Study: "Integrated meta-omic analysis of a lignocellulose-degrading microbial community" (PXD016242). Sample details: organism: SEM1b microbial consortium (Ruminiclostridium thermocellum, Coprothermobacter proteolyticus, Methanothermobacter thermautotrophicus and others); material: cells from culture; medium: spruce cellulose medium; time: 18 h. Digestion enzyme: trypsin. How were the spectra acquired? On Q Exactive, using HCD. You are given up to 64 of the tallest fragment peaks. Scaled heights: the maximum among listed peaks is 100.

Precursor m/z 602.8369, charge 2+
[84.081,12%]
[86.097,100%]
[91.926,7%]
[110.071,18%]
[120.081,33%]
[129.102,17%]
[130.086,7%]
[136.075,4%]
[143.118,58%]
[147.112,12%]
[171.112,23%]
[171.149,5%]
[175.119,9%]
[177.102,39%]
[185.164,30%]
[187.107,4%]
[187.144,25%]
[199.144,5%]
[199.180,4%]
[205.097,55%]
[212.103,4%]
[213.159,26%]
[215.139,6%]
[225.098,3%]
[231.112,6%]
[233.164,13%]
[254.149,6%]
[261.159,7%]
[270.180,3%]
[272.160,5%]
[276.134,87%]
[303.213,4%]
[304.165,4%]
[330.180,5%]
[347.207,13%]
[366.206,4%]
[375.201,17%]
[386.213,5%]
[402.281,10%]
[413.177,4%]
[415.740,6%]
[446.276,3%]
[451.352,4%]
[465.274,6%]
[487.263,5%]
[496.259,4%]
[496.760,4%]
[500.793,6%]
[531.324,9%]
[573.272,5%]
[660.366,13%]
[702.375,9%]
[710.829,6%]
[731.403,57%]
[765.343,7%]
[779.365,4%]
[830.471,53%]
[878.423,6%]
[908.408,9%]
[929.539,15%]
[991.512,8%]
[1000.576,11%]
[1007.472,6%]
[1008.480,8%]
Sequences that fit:
1. GFAVVAEEVRK	99%
Mods: none | Precursor error: -1.6 ppm | Share of listed intensity explained: 52% | Cleavages seen: 9 of 10 | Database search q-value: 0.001 | Precursor neutral mass: 1203.659 Da | Stretches of unproven order: G1-F2
Fragment annotation:
mz,ion
84.081,immonium K-NH3
120.081,immonium F
129.102,y1-H2O
130.086,y1-NH3
147.112,y1
171.149,VV-CO internal
177.102,a2
199.144,VV internal
205.097,b2
270.180,AVV internal
276.134,b3
303.213,y2
347.207,a4
366.206,y6++
375.201,b4
402.281,y3
415.740,y7++
465.274,y8++
500.793,y9++
531.324,y4
660.366,y5
731.403,y6
830.471,y7
929.539,y8
1000.576,y9
Likely also present: GITISTSHVEYETPNR (3+, m/z 601.97): b2 171.112, y1 175.119, b3 272.160, y3 386.213, y4 487.263, y6 779.365, y7 908.408, y8 1007.472